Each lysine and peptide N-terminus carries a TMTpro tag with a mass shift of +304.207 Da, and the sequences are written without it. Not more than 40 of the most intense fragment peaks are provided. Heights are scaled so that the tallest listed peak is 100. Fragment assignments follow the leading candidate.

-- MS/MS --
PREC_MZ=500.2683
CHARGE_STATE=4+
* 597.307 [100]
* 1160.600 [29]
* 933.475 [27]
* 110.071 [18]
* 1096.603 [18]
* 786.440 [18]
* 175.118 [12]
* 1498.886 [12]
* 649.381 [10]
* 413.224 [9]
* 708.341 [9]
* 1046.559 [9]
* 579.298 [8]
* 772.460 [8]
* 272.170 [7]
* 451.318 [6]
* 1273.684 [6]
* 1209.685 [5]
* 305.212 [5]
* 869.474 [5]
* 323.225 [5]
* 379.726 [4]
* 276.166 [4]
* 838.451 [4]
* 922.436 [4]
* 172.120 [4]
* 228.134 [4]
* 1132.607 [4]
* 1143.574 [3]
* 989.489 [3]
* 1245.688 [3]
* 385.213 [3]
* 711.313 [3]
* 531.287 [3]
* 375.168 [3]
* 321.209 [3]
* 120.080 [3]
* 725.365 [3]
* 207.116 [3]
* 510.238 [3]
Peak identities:
* 175.118 = y1
* 276.166 = y2
* 413.224 = y3
* 207.116 = y3++
* 597.307 = y5
* 725.365 = y6
* 838.451 = y7
* 786.440 = b4
* 933.475 = b5
* 1046.559 = b6
* 1160.600 = b7
* 1273.684 = b8
* 579.298 = y5-H2O
* 708.341 = y6-NH3
* 385.213 = b4-NH3++
* 869.474 = b5-CH4SO
* 1096.603 = b7-CH4SO
* 1143.574 = b7-NH3
* 1209.685 = b8-CH4SO
* 1132.607 = a7
* 1245.688 = a8
* 228.134 = IN internal
* 375.168 = M[Oxidation]IN internal
* 110.071 = immonium H
* 305.212 = cleaved tag
Proposed sequence: LTNH[Oxidation]M[Oxidation]INLQPSHTR
Probability: 30%

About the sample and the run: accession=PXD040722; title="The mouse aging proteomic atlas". Species sampled: Mus musculus. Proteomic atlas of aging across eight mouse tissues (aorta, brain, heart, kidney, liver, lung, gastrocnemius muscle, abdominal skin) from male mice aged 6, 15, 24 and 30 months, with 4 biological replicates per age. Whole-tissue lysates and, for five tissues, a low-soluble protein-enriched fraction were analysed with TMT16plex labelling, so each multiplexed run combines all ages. Sample conditions: strain: C57BL/6J; genotype: wild type; mixed in run: ages 6, 15, 24 and 30 months. Proteins were digested with trypsin. MS instrument: Orbitrap Fusion Lumos.